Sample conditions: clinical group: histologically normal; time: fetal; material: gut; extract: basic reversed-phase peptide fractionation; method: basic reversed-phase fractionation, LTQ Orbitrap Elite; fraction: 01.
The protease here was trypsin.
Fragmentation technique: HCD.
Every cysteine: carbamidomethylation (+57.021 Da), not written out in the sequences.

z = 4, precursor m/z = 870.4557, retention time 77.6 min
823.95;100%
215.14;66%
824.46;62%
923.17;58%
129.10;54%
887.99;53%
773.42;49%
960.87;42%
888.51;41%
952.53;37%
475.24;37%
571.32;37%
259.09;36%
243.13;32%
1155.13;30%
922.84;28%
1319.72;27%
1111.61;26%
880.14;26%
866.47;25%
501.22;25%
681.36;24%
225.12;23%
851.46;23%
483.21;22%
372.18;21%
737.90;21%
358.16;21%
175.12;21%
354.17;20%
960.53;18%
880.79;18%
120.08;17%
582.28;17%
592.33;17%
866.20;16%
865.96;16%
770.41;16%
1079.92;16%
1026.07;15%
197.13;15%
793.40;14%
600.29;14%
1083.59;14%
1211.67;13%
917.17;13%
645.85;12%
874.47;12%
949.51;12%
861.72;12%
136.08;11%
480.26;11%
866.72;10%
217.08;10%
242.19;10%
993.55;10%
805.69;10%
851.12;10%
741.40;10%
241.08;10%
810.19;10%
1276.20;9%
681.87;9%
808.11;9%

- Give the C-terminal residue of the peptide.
  R = arginine.

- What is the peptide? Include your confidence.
  ELEEVLKSELSGNFEKTALALLDRPSEYAAR, 0.99

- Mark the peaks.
  175.12  y1
480.26  y4
793.40  y7
949.51  y8
475.24  y8²⁺
645.85  y11²⁺
681.36  y12²⁺
737.90  y13²⁺
773.42  y14²⁺
823.95  y15²⁺
887.99  y16²⁺
592.33  y16³⁺
952.53  y17²⁺
1026.07  y18²⁺
1111.61  y20²⁺
741.40  y20³⁺
1155.13  y21²⁺
770.41  y21³⁺
808.11  y22³⁺
851.12  y23³⁺
880.14  y24³⁺
922.84  y25³⁺
960.53  y26³⁺
993.55  y27³⁺
243.13  b2
372.18  b3
501.22  b4
600.29  b5
225.12  b2-H2O
354.17  b3-H2O
483.21  b4-H2O
582.28  b5-H2O
215.14  a2
865.96  p-H2O⁴⁺
866.20  p-NH3⁴⁺
217.08  int SE
241.08  int EE-H2O
242.19  int LK
259.09  int EE
358.16  int EEV
120.08  immonium F
136.08  immonium Y
851.46  y23³⁺ M+1
923.17  y25³⁺ M+1
960.87  y26³⁺ M+1